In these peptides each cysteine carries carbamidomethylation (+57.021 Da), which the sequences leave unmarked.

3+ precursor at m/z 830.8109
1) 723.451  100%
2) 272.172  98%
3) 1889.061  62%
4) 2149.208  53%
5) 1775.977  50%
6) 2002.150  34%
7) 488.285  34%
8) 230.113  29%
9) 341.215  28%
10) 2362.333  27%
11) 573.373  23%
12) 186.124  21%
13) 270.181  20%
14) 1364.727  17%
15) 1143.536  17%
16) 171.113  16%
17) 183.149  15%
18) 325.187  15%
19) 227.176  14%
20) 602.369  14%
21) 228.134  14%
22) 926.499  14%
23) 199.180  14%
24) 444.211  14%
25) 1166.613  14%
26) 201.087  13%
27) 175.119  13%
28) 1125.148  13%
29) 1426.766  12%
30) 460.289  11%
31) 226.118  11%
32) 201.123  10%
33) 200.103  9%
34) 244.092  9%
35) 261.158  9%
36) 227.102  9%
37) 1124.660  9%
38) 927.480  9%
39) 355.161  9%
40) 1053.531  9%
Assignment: KNVFIIGATNRPDIIDPAILRPG [good, 90%]
Modified residues: none; Chemical formula: C113H188N32O31; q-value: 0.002; Taxon: Mus musculus; Measured neutral mass: 2489.411 Da; Specificity: one end was not made by the enzyme; Order not fixed by the main ion series: G7-D13, I14-D16, P17-G23
Peak annotations:
1) 723.451  100% [y7]
2) 272.172  98% [unknown]
3) 1889.061  62% [y18]
4) 2149.208  53% [y20]
5) 1775.977  50% [y17]
6) 2002.150  34% [y19]
7) 488.285  34% [unknown]
8) 230.113  29% [internal GAT]
9) 341.215  28% [unknown]
10) 2362.333  27% [y22]
11) 573.373  23% [unknown]
12) 186.124  21% [unknown]
13) 270.181  20% [unknown]
14) 1364.727  17% [unknown]
15) 1143.536  17% [unknown]
16) 171.113  16% [internal IG]
17) 183.149  15% [unknown]
18) 325.187  15% [b3-NH3]
19) 227.176  14% [internal II]
20) 602.369  14% [b5]
21) 228.134  14% [unknown]
22) 926.499  14% [unknown]
23) 199.180  14% [internal II-CO]
24) 444.211  14% [unknown]
25) 1166.613  14% [unknown]
26) 201.087  13% [unknown]
27) 175.119  13% [unknown]
28) 1125.148  13% [unknown]
29) 1426.766  12% [b13]
30) 460.289  11% [unknown]
31) 226.118  11% [b2-NH3]
32) 201.123  10% [unknown]
33) 200.103  9% [unknown]
34) 244.092  9% [unknown]
35) 261.158  9% [internal FI]
36) 227.102  9% [unknown]
37) 1124.660  9% [y21 2+]
38) 927.480  9% [unknown]
39) 355.161  9% [unknown]
40) 1053.531  9% [unknown]

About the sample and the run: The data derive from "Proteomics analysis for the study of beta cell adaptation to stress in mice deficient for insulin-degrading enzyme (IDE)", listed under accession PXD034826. This one is from Mus musculus. Sample details: strain: NOD; material: pancreatic islets. Digestion was done with trypsin. MS used: timsTOF. Multiply charged fragments may be listed at their singly charged m/z, since the data were charge-deconvoluted.